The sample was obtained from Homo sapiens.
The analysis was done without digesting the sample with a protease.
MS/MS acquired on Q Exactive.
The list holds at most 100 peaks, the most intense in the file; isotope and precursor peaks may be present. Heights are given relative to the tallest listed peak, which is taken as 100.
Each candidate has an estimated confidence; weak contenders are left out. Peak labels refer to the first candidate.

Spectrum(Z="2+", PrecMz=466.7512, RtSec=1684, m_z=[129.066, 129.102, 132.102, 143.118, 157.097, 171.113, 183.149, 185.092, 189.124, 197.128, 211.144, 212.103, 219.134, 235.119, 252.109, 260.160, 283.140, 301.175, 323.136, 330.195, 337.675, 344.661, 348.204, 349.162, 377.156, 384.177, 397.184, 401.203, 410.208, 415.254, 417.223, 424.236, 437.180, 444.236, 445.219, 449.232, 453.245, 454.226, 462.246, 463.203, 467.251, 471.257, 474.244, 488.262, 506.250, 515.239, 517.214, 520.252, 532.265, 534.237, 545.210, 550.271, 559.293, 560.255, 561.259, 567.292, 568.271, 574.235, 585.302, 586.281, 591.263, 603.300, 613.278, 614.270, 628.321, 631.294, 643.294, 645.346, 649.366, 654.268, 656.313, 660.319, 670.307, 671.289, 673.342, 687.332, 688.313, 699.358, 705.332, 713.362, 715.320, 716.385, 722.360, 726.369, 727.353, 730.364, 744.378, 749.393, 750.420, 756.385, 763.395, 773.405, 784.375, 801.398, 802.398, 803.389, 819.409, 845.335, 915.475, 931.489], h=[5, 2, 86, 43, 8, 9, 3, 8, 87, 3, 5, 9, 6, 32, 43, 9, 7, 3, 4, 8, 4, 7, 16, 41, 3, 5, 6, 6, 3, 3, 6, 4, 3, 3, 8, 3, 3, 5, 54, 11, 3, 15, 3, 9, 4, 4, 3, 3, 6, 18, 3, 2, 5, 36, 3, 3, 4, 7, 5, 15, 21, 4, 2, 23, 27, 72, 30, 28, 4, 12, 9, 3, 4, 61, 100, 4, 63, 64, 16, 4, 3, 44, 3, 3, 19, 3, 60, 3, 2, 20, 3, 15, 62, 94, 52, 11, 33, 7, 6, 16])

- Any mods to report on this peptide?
  Negative.

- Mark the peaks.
  y1 +L	132.102
y2 +G	189.124
y3 +A	260.160
y5 +PN	471.257
y6 +N	585.302
y7 +H	722.360
y8 +P	819.409
y8++	410.208
b2 +IP	211.144
b3 +H	348.204
b4 +N	462.246
b5 +P	559.293
b6 +N	673.342
b7 +A	744.378
b8 +G	801.398
b8++	401.203
y2-H2O	171.113
y5-NH3	454.226
y6-NH3	568.271
y7-NH3	705.332
b3-H2O	330.195
b4-H2O	444.236
b4-NH3	445.219
b6-NH3	656.313
b7-H2O	726.369
b7-NH3	727.353
b8-NH3	784.375
a2	183.149
a6	645.346
a7	716.385
a8	773.405
internal AG	129.066
internal NP	212.103
internal PH	235.119
internal HN	252.109
internal PNA	283.140
internal PHN	349.162
internal NPNA	397.184
internal HNPN	463.203
internal PHNPN	560.255
internal PHNPNA	631.294
internal PHNPN 13C	561.259
b8 13C	802.398

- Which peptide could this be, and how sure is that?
  IPHNPNAGL (99%)

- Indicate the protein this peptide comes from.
  Ryanodine receptor 2 (RYR2, Q92736), residues 4394 to 4402.

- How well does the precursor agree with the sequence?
  The error is +0.3 ppm relative to the theoretical m/z of 466.7511.